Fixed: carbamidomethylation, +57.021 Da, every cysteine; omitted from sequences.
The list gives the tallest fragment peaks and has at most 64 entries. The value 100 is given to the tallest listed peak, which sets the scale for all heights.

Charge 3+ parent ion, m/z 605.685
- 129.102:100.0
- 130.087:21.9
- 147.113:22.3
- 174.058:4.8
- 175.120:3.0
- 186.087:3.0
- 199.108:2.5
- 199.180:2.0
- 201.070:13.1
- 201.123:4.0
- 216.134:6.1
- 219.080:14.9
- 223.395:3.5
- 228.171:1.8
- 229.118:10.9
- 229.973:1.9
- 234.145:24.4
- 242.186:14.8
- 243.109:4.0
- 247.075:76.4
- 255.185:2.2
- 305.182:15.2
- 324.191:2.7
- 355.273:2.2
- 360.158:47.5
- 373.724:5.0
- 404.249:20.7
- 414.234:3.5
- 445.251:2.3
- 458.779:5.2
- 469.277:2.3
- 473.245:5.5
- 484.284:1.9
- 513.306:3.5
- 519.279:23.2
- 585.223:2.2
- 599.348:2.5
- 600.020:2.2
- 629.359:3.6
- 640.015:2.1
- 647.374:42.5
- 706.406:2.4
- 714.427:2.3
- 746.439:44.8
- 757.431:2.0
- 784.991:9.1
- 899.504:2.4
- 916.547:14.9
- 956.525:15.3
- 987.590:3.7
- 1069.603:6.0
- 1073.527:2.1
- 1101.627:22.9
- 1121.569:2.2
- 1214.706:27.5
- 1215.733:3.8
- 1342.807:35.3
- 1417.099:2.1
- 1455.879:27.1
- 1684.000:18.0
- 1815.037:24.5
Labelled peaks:
y1 +K	147.113
y2 +S	234.145
y3 +A	305.182
y4 +V	404.249
y5 +D	519.279
y6 +K	647.374
y6++	324.191
y7 +V	746.439
y7++	373.724
y9 +GI	916.547
y9++	458.779
y10 +A	987.590
y11 +N	1101.627
y12 +I	1214.706
y13 +K	1342.807
y14 +L	1455.879
y15++ +L	784.991
y16 +D	1684.000
b2 +MD	247.075
b3 +L	360.158
b4 +L	473.245
b6 +KI	714.427
b8 +NA	899.504
b9 +G	956.525
b10 +I	1069.603
b13++ +VKD	706.406
y1-H2O	129.102
y1-NH3	130.087
y2-H2O	216.134
y6-H2O	629.359
y12-NH3++	599.348
a2	219.080
a4	445.251
prec	1815.037
int. NA	186.087
int. DL-CO	201.123
int. VK	228.171
int. DL	229.118
int. LK	242.186
int. NAG	243.109
int. LLK	355.273
int. KDVA	414.234
Call: MDLLKINAGIVKDVASK
Estimated confidence: 99%
Also possible: none
Chemical formula: C80H143N21O24S; Bonds covered: 16 of 16; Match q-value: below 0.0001; Order taken from the database: none

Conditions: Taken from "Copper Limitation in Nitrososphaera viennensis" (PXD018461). Biological source: Nitrososphaera viennensis EN76. Sample details: strain: EN76; material: cells; treatment: copper limitation (TETA chelator); time: 13 days; extract: TRIzol protein extract. Protein digestion was performed with trypsin. Spectrometer: Q Exactive Plus. Multiply charged fragments may be listed at their singly charged m/z, since the data were charge-deconvoluted.